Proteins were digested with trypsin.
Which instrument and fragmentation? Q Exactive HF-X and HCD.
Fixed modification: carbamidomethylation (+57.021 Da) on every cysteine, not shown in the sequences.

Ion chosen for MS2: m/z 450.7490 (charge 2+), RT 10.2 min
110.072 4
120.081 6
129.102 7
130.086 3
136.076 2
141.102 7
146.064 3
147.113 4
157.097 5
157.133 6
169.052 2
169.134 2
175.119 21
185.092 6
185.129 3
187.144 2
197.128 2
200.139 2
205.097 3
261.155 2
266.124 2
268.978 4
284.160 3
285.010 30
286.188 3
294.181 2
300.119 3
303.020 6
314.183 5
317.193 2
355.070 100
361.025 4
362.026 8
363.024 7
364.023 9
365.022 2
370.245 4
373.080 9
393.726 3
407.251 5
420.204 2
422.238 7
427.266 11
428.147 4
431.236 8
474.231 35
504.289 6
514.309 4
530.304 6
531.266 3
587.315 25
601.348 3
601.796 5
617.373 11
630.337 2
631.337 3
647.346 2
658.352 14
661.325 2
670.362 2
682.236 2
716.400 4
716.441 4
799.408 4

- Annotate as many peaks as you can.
  * 175.119 = y1
* 286.188 = a2
* 300.119 = internal-PSD
* 314.183 = b2
* 427.266 = b3
* 474.231 = y4
* 587.315 = y5
* 658.352 = y6

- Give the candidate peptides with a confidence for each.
  K(gg)ALPSDR (prob. 0.95)

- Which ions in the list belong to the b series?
  b2 and b3.

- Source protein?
  60s ribosomal protein L34 (A0A0F7SXS2), residues 28 to 34.

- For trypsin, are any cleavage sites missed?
  It has none.